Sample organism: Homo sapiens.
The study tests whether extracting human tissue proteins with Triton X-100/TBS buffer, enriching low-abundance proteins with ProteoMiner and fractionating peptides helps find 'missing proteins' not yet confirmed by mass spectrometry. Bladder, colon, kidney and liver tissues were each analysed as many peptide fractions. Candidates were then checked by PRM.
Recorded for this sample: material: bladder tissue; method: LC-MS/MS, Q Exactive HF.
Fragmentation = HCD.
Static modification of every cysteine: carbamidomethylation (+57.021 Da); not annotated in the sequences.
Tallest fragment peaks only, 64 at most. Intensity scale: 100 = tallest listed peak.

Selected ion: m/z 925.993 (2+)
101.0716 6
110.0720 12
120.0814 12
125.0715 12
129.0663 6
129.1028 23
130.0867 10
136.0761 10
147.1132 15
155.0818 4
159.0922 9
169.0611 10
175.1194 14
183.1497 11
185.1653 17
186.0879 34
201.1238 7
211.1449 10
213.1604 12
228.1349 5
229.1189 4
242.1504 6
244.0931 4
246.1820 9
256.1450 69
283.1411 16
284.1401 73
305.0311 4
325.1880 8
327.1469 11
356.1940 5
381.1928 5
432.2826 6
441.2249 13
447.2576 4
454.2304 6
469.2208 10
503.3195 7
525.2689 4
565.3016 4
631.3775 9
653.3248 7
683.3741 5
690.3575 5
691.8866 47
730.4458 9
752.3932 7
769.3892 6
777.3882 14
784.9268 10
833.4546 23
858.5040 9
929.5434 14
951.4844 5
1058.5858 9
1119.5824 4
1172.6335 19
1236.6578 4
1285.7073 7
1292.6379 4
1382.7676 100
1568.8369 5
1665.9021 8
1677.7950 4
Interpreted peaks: y1 = 147.1132 | y2 = 246.1820 | y4 = 432.2826 | y5 = 503.3195 | y6 = 631.3775 | y7 = 730.4458 | y8 = 858.5040 | y9 = 929.5434 | y10 = 1058.5858 | y11 = 1172.6335 | y12 = 1285.7073 | y13 = 1382.7676 | y13++ = 691.8866 | y14 = 1568.8369 | y14++ = 784.9268 | y15 = 1665.9021 | y15++ = 833.4546 | b2 = 186.0879 | b3 = 283.1411 | b4 = 469.2208 | y1-H2O = 129.1028 | y1-NH3 = 130.0867 | y13-NH3++ = 683.3741 | b2-NH3 = 169.0611 | a4 = 441.2249 | internal-PL-CO = 183.1497 | internal-PL = 211.1449 | internal-LN = 228.1349 | internal-NE = 244.0931 | internal-PW-CO = 256.1450 | internal-PW = 284.1401 | internal-PLN = 325.1880 | internal-QVQ = 356.1940 | internal-PWP = 381.1928 | internal-PLNE = 454.2304 | internal-PLNEA = 525.2689 | internal-PLNEAQ = 653.3248 | Q immonium = 101.0716 | W immonium = 159.0922
ID: GQPWPLNEAQVQASVVK [0.99]
PTMs: none
Elemental formula: C83H131N23O25
Theoretical neutral mass: 1849.9686 Da
Bond coverage: 14 of 16
Residues whose order the peaks leave open: G1-Q2, S14-V15